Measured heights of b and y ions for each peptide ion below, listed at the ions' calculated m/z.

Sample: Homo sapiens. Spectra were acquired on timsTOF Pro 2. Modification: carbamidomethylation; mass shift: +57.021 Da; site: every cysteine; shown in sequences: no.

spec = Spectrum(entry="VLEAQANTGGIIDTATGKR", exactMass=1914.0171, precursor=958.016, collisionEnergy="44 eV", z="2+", peaks=[
    (303.214, 30, "y2"),
    (342.202, 40, "b3"),
    (360.235, 67, "y3"),
    (413.239, 14, "b4"),
    (461.283, 76, "y4"),
    (541.298, 100, "b5"),
    (612.335, 26, "b6"),
    (633.368, 65, "y6"),
    (726.378, 34, "b7"),
    (748.395, 12, "y7"),
    (827.426, 15, "b8"),
    (861.479, 12, "y8"),
    (941.469, 29, "b10"),
    (974.563, 35, "y9"),
    (1031.584, 25, "y10"),
    (1054.553, 67, "b11"),
    (1088.606, 26, "y11"),
    (1189.654, 45, "y12"),
    (1282.664, 15, "b13"),
    (1303.696, 18, "y13"),
    (1374.734, 38, "y14"),
    (1502.792, 18, "y15")
])

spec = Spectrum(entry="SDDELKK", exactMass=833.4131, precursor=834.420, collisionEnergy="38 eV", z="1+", peaks=[
    (275.208, 100, "y2"),
    (388.292, 27, "y3"),
    (447.136, 49, "b4"),
    (517.334, 65, "y4"),
    (560.220, 34, "b5"),
    (688.315, 52, "b6")
])

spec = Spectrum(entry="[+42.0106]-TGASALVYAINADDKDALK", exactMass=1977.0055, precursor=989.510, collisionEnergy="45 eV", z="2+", peaks=[
    (875.447, 37, "y8"),
    (989.490, 100, "y9"),
    (989.530, 13, "b10"),
    (1102.574, 22, "y10"),
    (1404.664, 35, "b14"),
    (1548.827, 25, "y14")
])

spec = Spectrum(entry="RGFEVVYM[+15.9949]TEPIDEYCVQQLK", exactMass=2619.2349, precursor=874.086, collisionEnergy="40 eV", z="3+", peaks=[
    (260.197, 46, "y2"),
    (344.692, 27, "b6^2"),
    (388.255, 35, "y3"),
    (426.224, 71, "b7^2"),
    (469.742, 65, "y7^2"),
    (490.241, 12, "b4"),
    (499.742, 86, "b8^2"),
    (516.314, 21, "y4"),
    (550.266, 66, "b9^2"),
    (589.309, 66, "b5"),
    (615.382, 59, "y5"),
    (663.313, 28, "b11^2"),
    (688.378, 100, "b6"),
    (696.845, 42, "y11^2"),
    (775.413, 75, "y6"),
    (777.369, 38, "b13^2"),
    (841.890, 28, "b14^2"),
    (851.441, 94, "b7"),
    (938.476, 27, "y7"),
    (998.476, 22, "b8"),
    (1067.519, 10, "y8"),
    (1099.524, 22, "b9"),
    (1182.546, 28, "y9"),
    (1228.567, 48, "b10"),
    (1232.574, 28, "y20^2"),
    (1295.630, 26, "y10"),
    (1392.683, 80, "y11")
])

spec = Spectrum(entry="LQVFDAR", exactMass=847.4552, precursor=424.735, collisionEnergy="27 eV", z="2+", peaks=[
    (246.156, 77, "y2"),
    (361.183, 69, "y3"),
    (508.251, 100, "y4"),
    (607.320, 40, "y5"),
    (735.378, 44, "y6")
])

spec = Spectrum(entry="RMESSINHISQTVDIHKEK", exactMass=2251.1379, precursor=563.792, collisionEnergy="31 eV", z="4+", peaks=[
    (276.155, 58, "y2"),
    (327.700, 66, "y5^2"),
    (404.250, 30, "y3"),
    (417.191, 70, "b3"),
    (478.224, 48, "b8^2"),
    (504.223, 26, "b4"),
    (534.766, 62, "b9^2"),
    (541.309, 100, "y4"),
    (578.282, 32, "b10^2"),
    (591.255, 78, "b5"),
    (592.817, 50, "y10^2"),
    (642.312, 10, "b11^2"),
    (654.393, 36, "y5"),
    (692.836, 58, "b12^2"),
    (704.340, 9, "b6"),
    (769.420, 45, "y6"),
    (799.883, 47, "b14^2"),
    (818.383, 22, "b7"),
    (868.489, 23, "y7"),
    (955.441, 30, "b8"),
    (1048.526, 51, "y18^2"),
    (1068.526, 9, "b9")
])